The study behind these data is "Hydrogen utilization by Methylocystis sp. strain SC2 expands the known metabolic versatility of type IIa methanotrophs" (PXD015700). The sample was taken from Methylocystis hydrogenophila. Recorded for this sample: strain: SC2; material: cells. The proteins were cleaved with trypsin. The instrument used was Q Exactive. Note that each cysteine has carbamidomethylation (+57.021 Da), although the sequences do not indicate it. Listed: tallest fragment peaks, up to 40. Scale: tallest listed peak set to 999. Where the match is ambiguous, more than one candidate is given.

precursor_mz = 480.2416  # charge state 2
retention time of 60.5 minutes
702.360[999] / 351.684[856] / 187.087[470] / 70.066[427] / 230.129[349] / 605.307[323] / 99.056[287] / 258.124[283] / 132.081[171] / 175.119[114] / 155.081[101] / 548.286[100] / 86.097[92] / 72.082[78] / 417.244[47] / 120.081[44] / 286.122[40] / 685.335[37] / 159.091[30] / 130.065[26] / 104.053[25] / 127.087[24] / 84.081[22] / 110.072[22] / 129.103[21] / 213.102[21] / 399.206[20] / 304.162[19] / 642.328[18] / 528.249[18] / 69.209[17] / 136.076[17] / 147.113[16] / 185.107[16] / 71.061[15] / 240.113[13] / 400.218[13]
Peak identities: {"Imm-P": 70.07, "Imm-L/I": 86.10, "Imm-M": 104.05, "internal PG-28": 127.09, "internal PG": 155.08, "Imm-W": 159.09, "y1": 175.12, "a2": 230.13, "b2-18": 240.11, "b2": 258.12, "internal PGM": 286.12, "y2": 304.16, "y6(2+)": 351.68, "internal PGML": 399.21, "y3-17": 400.22, "y3": 417.24, "internal PGMLE": 528.25, "y4": 548.29, "y5": 605.31, "y6-17": 685.34, "y6": 702.36}
Possible peptides:
- AWPGMLER - confident
Molecular formula: C43H66N12O11S | Monoisotopic mass: 958.4695 Da | Explained intensity: 76% | Cleavages seen: 6 of 7 | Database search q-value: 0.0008 | Residues whose order the peaks leave open: A1-W2